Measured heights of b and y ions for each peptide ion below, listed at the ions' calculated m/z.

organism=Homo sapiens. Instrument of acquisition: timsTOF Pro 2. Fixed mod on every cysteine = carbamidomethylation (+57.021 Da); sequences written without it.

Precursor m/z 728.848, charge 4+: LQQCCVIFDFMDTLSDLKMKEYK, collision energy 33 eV
310.176(67%) <y2>; 349.681(46%) <y5^2+>; 370.208(59%) <b3>; 439.219(67%) <y3>; 470.270(38%) <y7^2+>; 530.239(29%) <b4>;
567.314(43%) <y4>; 571.300(57%) <y9^2+>; 627.842(68%) <y10^2+>; 678.366(73%) <y11^2+>; 690.270(50%) <b5>; 698.354(36%) <y5>;
735.879(63%) <y12^2+>; 789.338(100%) <b6>; 801.399(41%) <y13^2+>; 874.934(48%) <y14^2+>; 902.422(52%) <b7>; 932.447(99%) <y15^2+>;
1005.981(61%) <y16^2+>; 1049.491(32%) <b8>; 1062.523(61%) <y17^2+>; 1112.057(32%) <y18^2+>; 1141.592(20%) <y9>; 1164.518(44%) <b9>;
1254.676(54%) <y10>; 1355.724(51%) <y11>; 1470.751(16%) <y12>

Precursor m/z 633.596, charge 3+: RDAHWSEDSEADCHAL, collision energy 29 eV
499.210(100%) <b8^2+>; 500.229(36%) <y4>; 666.311(25%) <b5>; 686.293(52%) <y6>; 902.367(60%) <y8>; 1017.394(14%) <y9>;
1146.437(43%) <y10>

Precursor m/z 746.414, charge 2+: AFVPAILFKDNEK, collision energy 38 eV
219.113(100%) <b2>; 318.181(71%) <b3>; 505.225(24%) <y4>; 599.355(35%) <b6>; 780.389(34%) <y6>; 893.473(53%) <y7>;
1077.594(18%) <y9>; 1174.647(39%) <y10>

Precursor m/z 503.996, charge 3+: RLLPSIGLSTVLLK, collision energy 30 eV
260.197(24%) <y2>; 383.277(100%) <b3>; 567.361(57%) <b5>; 660.429(12%) <y6>; 737.467(22%) <b7>; 830.535(48%) <y8>;
943.619(31%) <y9>

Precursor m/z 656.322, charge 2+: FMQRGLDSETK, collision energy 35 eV
248.160(56%) <y2>; 377.203(50%) <y3>; 464.235(40%) <y4>; 563.276(43%) <b4>; 579.262(45%) <y5>; 733.381(57%) <b6>;
749.368(47%) <y7>; 848.408(92%) <b7>; 935.440(56%) <b8>; 1064.483(47%) <b9>; 1165.531(100%) <b10>

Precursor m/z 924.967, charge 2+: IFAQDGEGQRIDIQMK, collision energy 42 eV
278.153(67%) <y2>; 406.212(100%) <y3>; 460.255(44%) <b4>; 519.296(27%) <y4>; 575.282(25%) <b5>; 634.323(28%) <y5>;
1215.612(28%) <b11>; 1274.652(24%) <y11>; 1330.639(43%) <b12>; 1443.723(34%) <b13>; 1571.781(44%) <b14>